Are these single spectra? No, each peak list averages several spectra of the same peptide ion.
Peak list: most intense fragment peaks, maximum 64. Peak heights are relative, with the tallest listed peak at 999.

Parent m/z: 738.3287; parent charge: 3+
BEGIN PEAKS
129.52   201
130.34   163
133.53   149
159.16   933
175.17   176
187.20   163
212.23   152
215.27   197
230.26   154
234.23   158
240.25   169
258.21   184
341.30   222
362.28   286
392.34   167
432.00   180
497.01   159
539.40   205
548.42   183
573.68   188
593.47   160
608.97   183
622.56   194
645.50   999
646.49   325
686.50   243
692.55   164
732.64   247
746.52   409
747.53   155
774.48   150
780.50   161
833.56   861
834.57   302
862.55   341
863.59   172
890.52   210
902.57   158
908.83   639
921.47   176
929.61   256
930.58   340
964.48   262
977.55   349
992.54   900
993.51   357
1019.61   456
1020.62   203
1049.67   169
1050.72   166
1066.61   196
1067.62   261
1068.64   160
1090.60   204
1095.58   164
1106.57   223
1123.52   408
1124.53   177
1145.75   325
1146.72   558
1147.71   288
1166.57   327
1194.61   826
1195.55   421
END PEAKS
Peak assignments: immonium W = 159.16, b3-H2O+ = 212.23, b3+ = 230.26, y2+ = 234.23, y4+ = 362.28, b10++ = 497.01, y5+ = 548.42, y6+ = 645.50, y6+ isotope = 646.49, prec-H2O+++ = 732.64, y7+ = 746.52, y7+ isotope = 747.53, b8+ = 774.48, y8+ = 833.56, y8+ isotope = 834.57, b9+ = 921.47, b10+ or y18++ = 992.54, y9+ = 1019.61, y9+ isotope = 1020.62, y20++ = 1049.67, y10+ = 1090.60, b11-NH3+ = 1106.57, b11+ = 1123.52, b11+ isotope = 1124.53, b12+ = 1194.61, b12+ isotope = 1195.55
Suggested sequence: DGGGSERDFAMAWSTPWGASK [secure]
Formula: C96H137N27O32S
Theoretical neutral mass: 2211.9644 Da

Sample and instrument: Material from Zea mays was analysed. Fragmentation = HCD. MS2 resolution: low (0.5 m/z tolerance).